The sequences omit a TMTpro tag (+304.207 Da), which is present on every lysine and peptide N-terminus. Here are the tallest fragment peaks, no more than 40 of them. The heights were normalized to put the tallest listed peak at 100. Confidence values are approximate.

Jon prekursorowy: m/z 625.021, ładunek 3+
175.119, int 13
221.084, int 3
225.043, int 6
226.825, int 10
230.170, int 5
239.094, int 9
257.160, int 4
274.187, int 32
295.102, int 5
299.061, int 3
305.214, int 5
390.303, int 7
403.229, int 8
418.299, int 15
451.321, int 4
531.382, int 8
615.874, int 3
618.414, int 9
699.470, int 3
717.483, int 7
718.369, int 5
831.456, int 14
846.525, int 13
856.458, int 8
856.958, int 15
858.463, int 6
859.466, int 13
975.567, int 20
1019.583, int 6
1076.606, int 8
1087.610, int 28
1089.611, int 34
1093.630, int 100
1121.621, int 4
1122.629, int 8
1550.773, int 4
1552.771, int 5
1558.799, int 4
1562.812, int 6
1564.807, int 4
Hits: {"EAWGEREFIK": "low, 50%", "EAWGEREFLK": "very low, 10%"}
These differ only by I and L, which have the same mass.
Annotation, taking the likeliest candidate:
175.119, int 13 "unassigned"
221.084, int 3 "unassigned"
225.043, int 6 "unassigned"
226.825, int 10 "unassigned"
230.170, int 5 "unassigned"
239.094, int 9 "unassigned"
257.160, int 4 "unassigned"
274.187, int 32 "y2-NH3^2"
295.102, int 5 "unassigned"
299.061, int 3 "unassigned"
305.214, int 5 "whole tag"
390.303, int 7 "unassigned"
403.229, int 8 "unassigned"
418.299, int 15 "unassigned"
451.321, int 4 "y1"
531.382, int 8 "unassigned"
615.874, int 3 "unassigned"
618.414, int 9 "unassigned"
699.470, int 3 "unassigned"
717.483, int 7 "unassigned"
718.369, int 5 "unassigned"
831.456, int 14 "unassigned"
846.525, int 13 "unassigned"
856.458, int 8 "unassigned"
856.958, int 15 "unassigned"
858.463, int 6 "unassigned"
859.466, int 13 "unassigned"
975.567, int 20 "unassigned"
1019.583, int 6 "unassigned"
1076.606, int 8 "unassigned"
1087.610, int 28 "unassigned"
1089.611, int 34 "unassigned"
1093.630, int 100 "unassigned"
1121.621, int 4 "unassigned"
1122.629, int 8 "unassigned"
1550.773, int 4 "unassigned"
1552.771, int 5 "unassigned"
1558.799, int 4 "unassigned"
1562.812, int 6 "unassigned"
1564.807, int 4 "unassigned"

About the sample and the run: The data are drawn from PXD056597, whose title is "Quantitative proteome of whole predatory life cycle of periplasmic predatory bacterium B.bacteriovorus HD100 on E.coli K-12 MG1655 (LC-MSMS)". This one is from Bdellovibrio bacteriovorus HD100. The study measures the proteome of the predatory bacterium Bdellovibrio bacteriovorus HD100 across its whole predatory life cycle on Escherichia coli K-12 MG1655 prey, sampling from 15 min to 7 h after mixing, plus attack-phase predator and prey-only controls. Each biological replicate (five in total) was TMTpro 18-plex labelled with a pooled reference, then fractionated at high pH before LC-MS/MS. Sample conditions: strain: HD100 and K-12 MG1655; material: cell pellet; genotype: wild type; medium: Ca/HEPES buffer. The digestion used trypsin. MS used: Orbitrap Fusion Lumos.